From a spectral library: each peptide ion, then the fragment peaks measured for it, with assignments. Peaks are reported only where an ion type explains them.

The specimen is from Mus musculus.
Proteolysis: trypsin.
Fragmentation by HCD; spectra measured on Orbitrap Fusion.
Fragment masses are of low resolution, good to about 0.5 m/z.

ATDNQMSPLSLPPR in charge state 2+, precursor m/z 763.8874
175.1  2202 y1
369.2  9999 y3
370.2  1655 y3 M+1
385.2  1264 b4-NH3
482.3  1619 y4
499.5  1809 y9^2
513.2  1377 b5-NH3
530.3  1641 b5
569.4  2007 y5
754.8  2366 precursor-H2O^2
779.5  6117 y7
780.5  2728 y7 M+1
866.5  6579 y8
867.4  3217 y8 M+1
930.5  4545 a9
997.5  7006 y9
998.6  5462 y9 M+1
1125.6  1381 y10
ID confidence: 99%

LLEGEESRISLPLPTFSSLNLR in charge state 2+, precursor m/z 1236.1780
120.2  1059 immonium F
175.1  2885 y1
227.1  1329 b2
515.4  1100 y4
689.5  1167 y6
901.0  2617 y16^2
914.4  1878 b8
965.7  3171 y17^2
1034.6  1952 y9
1058.9  9999 y19^2
1092.6  2167 b20^2
1227.0  3237 precursor-H2O^2
1244.7  3174 y11
ID confidence: 99%

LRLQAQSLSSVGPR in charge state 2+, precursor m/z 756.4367
175.2  2108 y1
253.1  1405 b2-NH3
272.2  1633 y2
312.2  1327 y3-NH3
428.3  1523 y4
747.7  9999 precursor-H2O^2
893.6  1740 b8-NH3
930.5  1547 y9
1001.6  2215 y10
1183.7  1721 b11
1242.8  1716 y12
ID confidence: 99%